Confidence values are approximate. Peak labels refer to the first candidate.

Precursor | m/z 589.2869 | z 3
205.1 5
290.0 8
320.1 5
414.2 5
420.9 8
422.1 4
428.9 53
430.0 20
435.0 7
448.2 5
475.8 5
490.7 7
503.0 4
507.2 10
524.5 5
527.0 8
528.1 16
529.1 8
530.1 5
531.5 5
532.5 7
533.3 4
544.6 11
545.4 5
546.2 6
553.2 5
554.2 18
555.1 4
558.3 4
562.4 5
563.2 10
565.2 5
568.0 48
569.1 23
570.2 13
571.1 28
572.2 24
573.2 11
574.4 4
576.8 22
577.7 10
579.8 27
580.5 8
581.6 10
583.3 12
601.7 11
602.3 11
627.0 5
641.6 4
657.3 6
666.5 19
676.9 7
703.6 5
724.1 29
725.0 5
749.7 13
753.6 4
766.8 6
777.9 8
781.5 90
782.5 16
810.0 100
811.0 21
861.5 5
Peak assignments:
- y7, 861.5
- y10++ +FGH, 602.3
- y11++ +E, 666.5
- y12++ +D, 724.1
- y13++ +D, 781.5
- y14++ +G, 810.0
- b2 +FG, 205.1
- b3 +D, 320.1
- b4 +D, 435.0
- b9++, 527.0
- b5-H2O, 546.2
Rank 1: FGDDEFGHM[+15.9949]LVEILK [99%]
Error: -0.2 ppm | Matched intensity: 32% | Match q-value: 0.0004 | Measured neutral mass: 1764.839 Da | Residues whose order the peaks leave open: F6-H8, L10-K15

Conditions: The protease here was trypsin. Fragmentation was done with CID. Fragments were measured at unit resolution, so match them within 0.5 m/z.